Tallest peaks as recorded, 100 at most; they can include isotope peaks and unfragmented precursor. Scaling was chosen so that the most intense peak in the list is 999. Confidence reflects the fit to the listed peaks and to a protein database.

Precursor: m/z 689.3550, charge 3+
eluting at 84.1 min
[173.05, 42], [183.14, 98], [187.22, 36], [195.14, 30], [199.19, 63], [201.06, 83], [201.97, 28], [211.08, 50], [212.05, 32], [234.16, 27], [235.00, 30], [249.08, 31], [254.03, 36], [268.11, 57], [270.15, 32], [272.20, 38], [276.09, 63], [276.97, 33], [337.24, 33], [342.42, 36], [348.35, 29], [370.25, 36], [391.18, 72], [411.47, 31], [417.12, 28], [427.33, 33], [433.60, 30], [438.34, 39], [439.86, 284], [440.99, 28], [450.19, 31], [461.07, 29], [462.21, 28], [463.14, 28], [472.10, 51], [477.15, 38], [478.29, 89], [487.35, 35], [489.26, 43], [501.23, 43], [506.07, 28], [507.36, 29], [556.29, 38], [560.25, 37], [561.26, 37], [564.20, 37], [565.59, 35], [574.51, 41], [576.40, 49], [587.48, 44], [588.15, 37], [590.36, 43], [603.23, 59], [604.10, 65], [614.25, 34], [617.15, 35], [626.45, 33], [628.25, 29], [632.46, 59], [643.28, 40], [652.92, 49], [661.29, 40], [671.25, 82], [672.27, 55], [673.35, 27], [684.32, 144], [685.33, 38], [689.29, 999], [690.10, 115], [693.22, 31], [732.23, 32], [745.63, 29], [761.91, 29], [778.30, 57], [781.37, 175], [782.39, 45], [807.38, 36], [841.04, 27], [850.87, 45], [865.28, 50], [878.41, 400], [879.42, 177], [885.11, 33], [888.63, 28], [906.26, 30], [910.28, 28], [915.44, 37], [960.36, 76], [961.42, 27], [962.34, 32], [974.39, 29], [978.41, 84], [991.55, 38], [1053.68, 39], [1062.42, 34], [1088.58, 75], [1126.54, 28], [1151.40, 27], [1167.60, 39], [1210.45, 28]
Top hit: AEFESFPGLPLPPPPVDEK
ID confidence: 99%
Not ruled out: none in contention
Modified residues: none | Formula: C98H144N20O29 | Monoisotopic mass: 2065.0408 Da | Intensity explained: 31% | From protein: Xin actin-binding repeat-containing protein 2 (XIRP2, A4UGR9)
Peak assignments: 276.09 y2, 391.18 y3, 684.32 y6, 781.37 y7, 878.41 y8, 439.86 y8++, 991.55 y9, 1088.58 y10, 201.06 b2, 477.15 b4, 564.20 b5, 865.28 b8, 978.41 b9, 643.28 b12++, 693.22 b6-H2O, 173.05 a2, 685.33 y6 isotope, 782.39 y7 isotope, 879.42 y8 isotope

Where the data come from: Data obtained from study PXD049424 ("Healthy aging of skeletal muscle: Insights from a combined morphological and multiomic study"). Organism: Homo sapiens. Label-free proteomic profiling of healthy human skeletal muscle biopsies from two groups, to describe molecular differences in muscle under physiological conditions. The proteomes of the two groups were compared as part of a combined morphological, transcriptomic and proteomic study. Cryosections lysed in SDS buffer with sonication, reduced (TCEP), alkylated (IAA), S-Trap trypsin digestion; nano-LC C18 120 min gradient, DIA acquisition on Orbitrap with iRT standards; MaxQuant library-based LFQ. Sample conditions: material: skeletal muscle biopsy; clinical group: healthy (no neuromuscular disorder); extract: whole tissue protein lysate, tryptic digest. Protease for the digest: trypsin. Fragmentation by HCD; spectra measured on Orbitrap Fusion Lumos. Fragment masses are of low resolution, good to about 0.5 m/z.